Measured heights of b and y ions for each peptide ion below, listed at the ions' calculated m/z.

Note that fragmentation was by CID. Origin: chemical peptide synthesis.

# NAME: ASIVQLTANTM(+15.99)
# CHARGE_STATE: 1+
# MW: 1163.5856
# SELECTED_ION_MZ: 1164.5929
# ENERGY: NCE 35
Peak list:
381.144;1% y3
452.181;2% y4
499.287;1% b5
553.229;17% y5
612.372;17% b6
666.313;13% y6
713.419;26% b7
784.456;42% b8
794.371;20% y7
893.440;10% y8
898.499;38% b9
999.547;100% b10
1006.524;3% y9
1093.556;2% y10

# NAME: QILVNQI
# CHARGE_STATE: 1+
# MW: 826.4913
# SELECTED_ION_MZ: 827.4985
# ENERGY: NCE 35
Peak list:
242.150;6% b2
260.160;6% y2
355.234;23% b3
374.203;51% y3
454.302;55% b4
473.272;34% y4
568.345;53% b5
586.356;79% y5
696.404;100% b6
699.440;6% y6

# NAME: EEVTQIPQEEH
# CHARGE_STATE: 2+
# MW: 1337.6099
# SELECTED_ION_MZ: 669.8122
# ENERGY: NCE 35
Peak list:
285.119;1% y2
358.161;3% b3
414.162;3% y3
440.712;2% y7^2
459.209;3% b4
542.221;2% y4
587.267;14% b5
605.291;1% y10^2
639.273;100% y5
700.351;46% b6
752.357;29% y6
880.416;4% y7
925.463;1% b8
981.464;6% y8
1054.505;1% b9
1183.548;1% b10

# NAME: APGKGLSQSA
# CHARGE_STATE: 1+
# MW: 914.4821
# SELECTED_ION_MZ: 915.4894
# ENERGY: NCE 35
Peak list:
354.214;9% b4
392.178;2% y4
411.235;3% b5
524.319;24% b6
562.283;5% y6
611.351;13% b7
690.378;15% y7
739.410;55% b8
747.400;100% y8
826.442;38% b9
844.452;24% y9

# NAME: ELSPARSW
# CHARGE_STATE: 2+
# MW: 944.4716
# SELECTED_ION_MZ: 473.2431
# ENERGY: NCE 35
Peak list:
205.097;18% y1
243.134;11% b2
292.129;24% y2
308.664;100% y5^2
327.682;1% b6^2
330.166;9% b3
352.180;50% y6^2
371.198;6% b7^2
448.230;16% y3
519.267;7% y4
616.320;50% y5
654.357;2% b6
703.352;32% y6
741.389;5% b7
816.436;1% y7

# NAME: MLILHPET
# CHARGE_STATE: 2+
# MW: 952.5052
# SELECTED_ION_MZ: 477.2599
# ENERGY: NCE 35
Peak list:
245.132;44% b2
249.108;1% y2
346.161;15% y3
355.198;2% y6^2
358.216;18% b3
411.740;2% y7^2
417.731;11% b7^2
483.220;3% y4
596.304;35% y5
608.359;10% b5
709.388;100% y6
822.472;16% y7
834.454;5% b7

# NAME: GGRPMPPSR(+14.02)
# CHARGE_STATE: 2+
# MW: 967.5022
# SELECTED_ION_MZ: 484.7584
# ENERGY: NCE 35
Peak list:
189.135;15% y1
235.640;4% y4^2
271.151;41% b3
276.167;2% y2
298.652;5% b6^2
347.179;6% b7^2
349.686;5% y6^2
368.204;3% b4
373.219;3% y3
390.695;3% b8^2
427.737;4% y7^2
456.248;9% y8^2
470.272;35% y4
499.245;14% b5
596.297;2% b6
601.313;7% y5
693.350;1% b7
698.365;100% y6
780.382;20% b8

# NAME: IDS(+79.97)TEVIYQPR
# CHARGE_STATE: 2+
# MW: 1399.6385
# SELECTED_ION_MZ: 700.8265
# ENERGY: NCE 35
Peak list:
229.118;2% b2
272.172;37% y2
396.117;3% b3
400.230;49% y3
497.164;2% b4
563.294;100% y4
586.771;3% y9^2
626.207;10% b5
644.284;2% y10^2
676.378;84% y5
725.275;10% b6
775.446;34% y6
838.359;18% b7
904.489;18% y7
1001.423;12% b8
1005.536;4% y8
1129.481;23% b9
1172.535;3% y9
1287.562;1% y10

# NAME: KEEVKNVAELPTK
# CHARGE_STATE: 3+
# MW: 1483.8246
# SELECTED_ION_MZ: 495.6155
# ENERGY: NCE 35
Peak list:
147.113;1% y1
173.110;1% y3^2
229.652;2% y4^2
243.632;7% b4^2
248.160;2% y2
258.145;7% b2
307.679;1% b5^2
329.692;6% y6^2
345.213;17% y3
364.701;26% b6^2
379.226;9% y7^2
387.187;7% b3
414.235;41% b7^2
436.248;6% y8^2
449.753;31% b8^2
458.297;40% y4
486.256;67% b4
500.295;1% y9^2
514.275;9% b9^2
549.830;5% y10^2
570.817;16% b10^2
587.340;56% y5
614.351;7% b5
619.343;4% b11^2
658.377;100% y6
669.867;10% b12^2
678.872;8% y12^2
728.394;14% b6
757.445;37% y7
827.462;4% b7